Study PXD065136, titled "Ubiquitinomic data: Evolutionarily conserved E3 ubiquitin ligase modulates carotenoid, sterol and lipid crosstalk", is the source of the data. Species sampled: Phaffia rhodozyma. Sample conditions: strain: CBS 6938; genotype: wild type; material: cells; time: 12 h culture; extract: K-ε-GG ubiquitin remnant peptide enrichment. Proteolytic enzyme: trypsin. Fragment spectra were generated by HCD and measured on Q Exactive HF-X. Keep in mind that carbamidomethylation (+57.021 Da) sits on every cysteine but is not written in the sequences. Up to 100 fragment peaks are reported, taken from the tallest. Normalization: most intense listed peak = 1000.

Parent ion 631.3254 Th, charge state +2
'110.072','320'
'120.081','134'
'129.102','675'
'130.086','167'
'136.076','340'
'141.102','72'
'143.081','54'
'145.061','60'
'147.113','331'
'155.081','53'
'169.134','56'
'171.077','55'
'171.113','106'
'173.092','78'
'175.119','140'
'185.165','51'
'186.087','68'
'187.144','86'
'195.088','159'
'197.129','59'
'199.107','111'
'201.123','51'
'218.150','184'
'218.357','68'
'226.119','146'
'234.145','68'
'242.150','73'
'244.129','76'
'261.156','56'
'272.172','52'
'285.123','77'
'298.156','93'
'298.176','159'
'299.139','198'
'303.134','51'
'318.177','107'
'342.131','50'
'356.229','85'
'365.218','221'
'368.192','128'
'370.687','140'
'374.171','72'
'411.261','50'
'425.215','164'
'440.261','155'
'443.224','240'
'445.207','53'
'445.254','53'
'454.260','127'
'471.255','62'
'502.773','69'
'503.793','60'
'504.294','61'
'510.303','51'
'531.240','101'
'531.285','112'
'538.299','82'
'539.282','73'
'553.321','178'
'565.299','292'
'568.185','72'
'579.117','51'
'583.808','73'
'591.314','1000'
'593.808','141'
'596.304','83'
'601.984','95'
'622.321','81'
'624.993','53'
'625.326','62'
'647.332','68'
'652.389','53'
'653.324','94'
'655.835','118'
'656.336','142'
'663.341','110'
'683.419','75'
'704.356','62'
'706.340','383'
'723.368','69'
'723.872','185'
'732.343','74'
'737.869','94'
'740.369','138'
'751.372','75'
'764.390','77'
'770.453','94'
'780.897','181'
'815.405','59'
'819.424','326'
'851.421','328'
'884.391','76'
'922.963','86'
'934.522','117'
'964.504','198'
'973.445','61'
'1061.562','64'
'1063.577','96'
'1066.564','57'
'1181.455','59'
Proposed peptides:
- EAK[+114.0429]LDPEFAK (99%)
Modified residues: a diglycine remnant of ubiquitin on K3 | Calculated monoisotopic mass: 1260.6350 Da | Error: +1.0 ppm | Intensity explained: 37% | Backbone bonds with an ion: 7 of 9 | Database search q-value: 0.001 | Protein's organism: Phaffia rhodozyma | Order not shown by the fragments: E1-A2, P6-E7
Peak identities:
147.113 → y1
218.150 → y2
365.218 → y3
591.314 → y5
706.340 → y6
819.424 → y7
1061.562 → y8
531.285 → y8²⁺
443.224 → b3
129.102 → y1-H2O
130.086 → y1-NH3
201.123 → y2-NH3
425.215 → b3-H2O
538.299 → b4-H2O
539.282 → b4-NH3
653.324 → b5-H2O
173.092 → a2
622.321 → precursor-H2O²⁺
342.131 → internal-DPE
374.171 → internal-PEF
445.207 → internal-PEFA
471.255 → internal-K[+114.0429]LD
120.081 → imm F